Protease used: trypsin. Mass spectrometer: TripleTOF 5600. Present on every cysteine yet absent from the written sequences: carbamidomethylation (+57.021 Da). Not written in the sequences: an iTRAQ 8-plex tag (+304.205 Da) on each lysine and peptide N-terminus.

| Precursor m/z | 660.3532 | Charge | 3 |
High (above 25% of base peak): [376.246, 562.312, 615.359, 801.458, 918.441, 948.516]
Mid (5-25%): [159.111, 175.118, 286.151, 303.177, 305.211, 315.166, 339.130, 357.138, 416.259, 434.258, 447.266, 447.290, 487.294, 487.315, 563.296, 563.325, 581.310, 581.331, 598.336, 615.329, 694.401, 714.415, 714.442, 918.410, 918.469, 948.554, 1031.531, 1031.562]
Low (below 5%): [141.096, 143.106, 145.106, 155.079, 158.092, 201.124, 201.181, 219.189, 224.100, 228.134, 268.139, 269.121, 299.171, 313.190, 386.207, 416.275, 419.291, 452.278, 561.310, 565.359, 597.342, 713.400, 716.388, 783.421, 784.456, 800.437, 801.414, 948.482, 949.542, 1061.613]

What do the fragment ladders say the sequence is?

The precursor ion at m/z 660.3532 carries charge 3+, so its neutral mass is 1978.038 Da.

y series, C-terminal end first, starting from the mass of water plus a proton (19.018):
y1 175.118: +156.100 = R
y2 303.177: +128.059 = Q
y3 416.259: +113.082 = L/I
y4 487.294: +71.035 = A
y5 615.359: +128.065 = Q
y6 714.415: +99.056 = V
y7 801.458: +87.043 = S
y8 948.516: +147.058 = F
y9 1061.613: +113.097 = L/I
Step from the last y ion to MH+: 917.43 = an unresolved gap

In the b series, reading runs from the N-terminus and begins at a proton (1.007):
b1 376.246: +375.239 = A with the terminal +304.21
b2 447.290: +71.044 = A
b3 562.312: +115.022 = D
b5 716.388: +154.076 = possibly G + P
b7 918.441: +202.053 = possibly D + S
b8 1031.531: +113.090 = L/I

Together the steps give AAD<154.076><202.053>LFSVQALQR, with each open stretch written as its mass. L is written for L/I.

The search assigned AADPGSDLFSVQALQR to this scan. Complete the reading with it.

154.076 Da is PG, whose residues add up to 154.074.
202.053 Da is SD, whose residues add up to 202.059.
Its calculated mass is 1978.043 Da, and the precursor gives 1978.038.

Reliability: near certain
Fragment annotation:
* 175.118 = y1 +R
* 303.177 = y2 +Q
* 416.259 = y3 +L
* 487.294 = y4 +A
* 615.359 = y5 +Q
* 714.415 = y6 +V
* 801.458 = y7 +S
* 948.516 = y8 +F
* 1061.613 = y9 +L
* 376.246 = b1 +A
* 447.290 = b2 +A
* 562.312 = b3 +D
* 716.388 = b5 +PG
* 918.441 = b7 +SD
* 1031.531 = b8 +L
* 158.092 = y1-NH3
* 286.151 = y2-NH3
* 598.336 = y5-NH3
* 419.291 = a2
* 155.079 = internal PG
* 228.134 = internal VQ
* 299.171 = internal VQA
* 315.166 = internal SVQ
* 357.138 = internal DPGS
* 305.211 = whole tag